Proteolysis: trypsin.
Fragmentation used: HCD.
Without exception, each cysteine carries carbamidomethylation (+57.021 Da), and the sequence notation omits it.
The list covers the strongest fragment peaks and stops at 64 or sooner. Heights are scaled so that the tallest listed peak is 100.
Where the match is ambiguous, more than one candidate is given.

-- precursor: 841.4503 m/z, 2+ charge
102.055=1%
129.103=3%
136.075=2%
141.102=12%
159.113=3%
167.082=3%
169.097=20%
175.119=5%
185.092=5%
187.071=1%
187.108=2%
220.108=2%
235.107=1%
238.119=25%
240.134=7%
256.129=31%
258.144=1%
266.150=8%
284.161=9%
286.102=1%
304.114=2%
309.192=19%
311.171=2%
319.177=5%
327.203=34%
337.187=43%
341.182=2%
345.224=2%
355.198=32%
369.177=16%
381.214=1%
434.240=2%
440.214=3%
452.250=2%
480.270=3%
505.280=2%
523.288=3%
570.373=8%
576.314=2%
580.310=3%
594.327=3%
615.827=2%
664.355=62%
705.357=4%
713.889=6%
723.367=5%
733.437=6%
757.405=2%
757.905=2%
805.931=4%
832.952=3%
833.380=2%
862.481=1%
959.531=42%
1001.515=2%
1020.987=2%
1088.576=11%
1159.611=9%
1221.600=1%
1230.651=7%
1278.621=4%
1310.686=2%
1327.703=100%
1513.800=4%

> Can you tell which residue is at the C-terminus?
Arginine, R.

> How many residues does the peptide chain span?
Residue count: 16.

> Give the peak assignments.
102.055: immonium E | 136.075: immonium Y | 141.102: a2 | 159.113: SV-28 internal | 167.082: PS-18 internal | 169.097: b2 | 175.119: y1 | 185.092: PS internal | 187.108: SV internal | 238.119: b3-18 | 240.134: PAA internal | 256.129: b3 | 266.150: PSV-18 internal | 284.161: PSV internal | 327.203: a4 | 337.187: b4-18 | 345.224: y3 | 355.198: b4 | 369.177: PAAE internal | 381.214: PSVP internal | 434.240: b5-18 | 452.250: b5 | 480.270: y8(2+) | 505.280: b6-18 | 523.288: b6 | 570.373: y5 | 576.314: b7-18 | 580.310: y10(2+) | 594.327: b7 | 615.827: y11(2+) | 664.355: y12(2+) | 705.357: b8-18 | 713.889: y13(2+) | 723.367: b8 | 733.437: y6 | 757.405: y14(2+) | 757.905: y14(2+) 13C | 805.931: y15(2+) | 862.481: y7 | 959.531: y8 | 1088.576: y9 | 1159.611: y10 | 1230.651: y11 | 1310.686: y12-17 | 1327.703: y12 | 1513.800: y14

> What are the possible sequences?
APSVPAAEPEYPKGIR, almost certain

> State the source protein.
Adenylate kinase 2, mitochondrial (AK2, P54819), residues 2 to 17.